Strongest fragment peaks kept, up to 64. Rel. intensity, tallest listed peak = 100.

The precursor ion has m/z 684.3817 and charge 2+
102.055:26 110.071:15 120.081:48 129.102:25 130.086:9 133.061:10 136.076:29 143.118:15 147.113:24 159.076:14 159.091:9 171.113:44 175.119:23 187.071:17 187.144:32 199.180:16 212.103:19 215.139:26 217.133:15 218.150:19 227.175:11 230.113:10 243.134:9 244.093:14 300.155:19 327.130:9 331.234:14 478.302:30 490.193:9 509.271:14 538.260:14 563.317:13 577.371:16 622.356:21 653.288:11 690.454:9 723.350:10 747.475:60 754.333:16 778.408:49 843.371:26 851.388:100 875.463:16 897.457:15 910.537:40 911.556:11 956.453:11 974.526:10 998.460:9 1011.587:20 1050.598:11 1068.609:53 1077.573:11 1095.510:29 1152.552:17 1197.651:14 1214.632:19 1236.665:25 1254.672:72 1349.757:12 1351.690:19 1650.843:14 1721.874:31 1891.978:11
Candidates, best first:
1. IGEGTYGLVFLAK 99%
Theoretical neutral mass: 1366.7497 Da; Mass error: -0.6 ppm; Explained intensity: 48%; Backbone bonds with an ion: 12 of 12; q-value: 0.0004; Observed mass: 1366.749 Da
Peak identities:
* 1254.672 = y12
* 747.475 = y7
* 1068.609 = y10
* 120.081 = imm. F
* 171.113 = b2
* 910.537 = y8
* 478.302 = y4
* 136.076 = imm. Y
* 102.055 = imm. E
* 129.102 = y1-H2O
* 1236.665 = y12-H2O
* 147.113 = y1
* 1011.587 = y9
* 300.155 = b3
* 218.150 = y2
* 187.071 = int(GE)
* 577.371 = y5
* 143.118 = a2
* 159.076 = int(GT)
* 1197.651 = y11
* 331.234 = y3
* 244.093 = int(GEG)
* 1050.598 = y10-H2O
* 690.454 = y6
* 130.086 = y1-NH3

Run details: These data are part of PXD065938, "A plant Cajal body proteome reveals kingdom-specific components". Organism(s): Nicotiana benthamiana. Conditions of this sample: material: leaf nuclear fractions and isolated Cajal bodies; extract: fluorescence-activated sorted nuclei and particles, crosslink reversed; method: label-free, Orbitrap Exploris 480, top20 HCD; pooled peak list. The enzyme used for digestion was trypsin. Processing: isotope clusters collapsed and converted to charge 1; other peaks left as measured.